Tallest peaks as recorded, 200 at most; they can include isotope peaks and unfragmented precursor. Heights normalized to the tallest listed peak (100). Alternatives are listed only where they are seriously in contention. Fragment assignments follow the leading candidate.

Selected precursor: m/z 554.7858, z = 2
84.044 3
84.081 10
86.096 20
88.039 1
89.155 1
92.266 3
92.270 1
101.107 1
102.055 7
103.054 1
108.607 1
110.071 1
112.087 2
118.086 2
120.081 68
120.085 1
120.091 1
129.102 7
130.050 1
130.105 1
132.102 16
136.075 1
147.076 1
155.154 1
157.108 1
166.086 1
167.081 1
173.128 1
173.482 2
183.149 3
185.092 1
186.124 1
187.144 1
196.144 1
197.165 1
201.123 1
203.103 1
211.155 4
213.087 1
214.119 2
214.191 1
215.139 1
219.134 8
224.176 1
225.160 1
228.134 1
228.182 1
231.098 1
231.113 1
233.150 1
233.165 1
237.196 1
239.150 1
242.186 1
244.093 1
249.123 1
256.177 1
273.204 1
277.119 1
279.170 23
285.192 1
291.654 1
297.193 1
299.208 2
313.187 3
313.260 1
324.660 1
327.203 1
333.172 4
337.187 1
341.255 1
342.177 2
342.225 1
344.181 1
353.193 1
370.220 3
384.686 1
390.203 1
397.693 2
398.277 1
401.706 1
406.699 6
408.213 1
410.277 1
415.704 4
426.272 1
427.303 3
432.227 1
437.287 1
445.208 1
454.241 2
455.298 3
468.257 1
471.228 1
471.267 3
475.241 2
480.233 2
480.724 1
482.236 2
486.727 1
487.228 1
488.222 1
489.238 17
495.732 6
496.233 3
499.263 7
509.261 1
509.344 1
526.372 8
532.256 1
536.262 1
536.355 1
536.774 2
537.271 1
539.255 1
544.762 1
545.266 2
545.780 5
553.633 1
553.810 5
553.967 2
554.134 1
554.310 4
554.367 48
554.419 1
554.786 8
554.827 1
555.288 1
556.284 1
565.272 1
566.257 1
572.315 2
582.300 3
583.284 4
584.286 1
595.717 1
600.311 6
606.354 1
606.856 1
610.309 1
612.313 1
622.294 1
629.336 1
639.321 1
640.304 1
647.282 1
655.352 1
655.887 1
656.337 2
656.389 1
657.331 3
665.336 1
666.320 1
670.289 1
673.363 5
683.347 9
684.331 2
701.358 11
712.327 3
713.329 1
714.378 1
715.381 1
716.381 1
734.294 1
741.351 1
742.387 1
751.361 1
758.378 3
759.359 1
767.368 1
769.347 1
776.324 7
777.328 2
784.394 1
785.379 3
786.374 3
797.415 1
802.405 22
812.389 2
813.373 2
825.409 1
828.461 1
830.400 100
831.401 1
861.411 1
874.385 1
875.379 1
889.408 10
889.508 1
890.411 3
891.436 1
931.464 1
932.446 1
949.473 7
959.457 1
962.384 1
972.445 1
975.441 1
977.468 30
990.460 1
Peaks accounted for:
m/z 132.102: y1
m/z 279.170: y2
m/z 408.213: y3
m/z 509.261: y4
m/z 610.309: y5
m/z 256.177: b2
m/z 370.220: b3
m/z 499.263: b4
m/z 600.311: b5
m/z 701.358: b6
m/z 830.400: b7
m/z 415.704: b7²⁺
m/z 977.468: b8
m/z 489.238: b8²⁺
m/z 390.203: y3-H2O
m/z 239.150: b2-NH3
m/z 353.193: b3-NH3
m/z 482.236: b4-NH3
m/z 582.300: b5-H2O
m/z 583.284: b5-NH3
m/z 291.654: b5-H2O²⁺
m/z 683.347: b6-H2O
m/z 684.331: b6-NH3
m/z 342.177: b6-H2O²⁺
m/z 812.389: b7-H2O
m/z 813.373: b7-NH3
m/z 406.699: b7-H2O²⁺
m/z 959.457: b8-H2O
m/z 480.233: b8-H2O²⁺
m/z 480.724: b8-NH3²⁺
m/z 228.182: a2
m/z 342.225: a3
m/z 471.267: a4
m/z 572.315: a5
m/z 673.363: a6
m/z 802.405: a7
m/z 949.473: a8
m/z 545.780: parent-H2O²⁺
m/z 554.786: parent²⁺
m/z 185.092: internal TT-H2O
m/z 186.124: internal VN-CO
m/z 203.103: internal TT
m/z 213.087: internal ET-H2O
m/z 214.119: internal VN
m/z 231.098: internal ET
m/z 244.093: internal NE
m/z 249.123: internal EF-CO
m/z 277.119: internal EF
m/z 84.044: imm(E-H2O)
m/z 86.096: imm(L/I)
m/z 102.055: imm(E)
m/z 112.087: imm(R-NH3)
m/z 120.081: imm(F)
m/z 555.288: parent²⁺ isotope
m/z 584.286: b5-NH3 isotope
m/z 831.401: b7 isotope
Match: RVNETTEFL (99%)
PTMs: none; Error: +0.9 ppm; Backbone bonds with an ion: 7 of 8; Protein's organism: Homo sapiens; Measured neutral mass: 1107.557 Da; Stretches of unproven order: R1-V2

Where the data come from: The biological source of the sample is Homo sapiens. Conditions of this sample: run type: fraction series; strain: SK-N-MC expressing HLA-A*02:01; material: cells; health: Ewing sarcoma; treatment: interferon gamma; dose: 100 IU/mL; time: 24 h; extract: HLA class I peptides (bb7.2 immunoprecipitation); fraction: 10. No protease digestion was performed before the peptides were measured. Fragmentation by HCD; spectra measured on Orbitrap Fusion.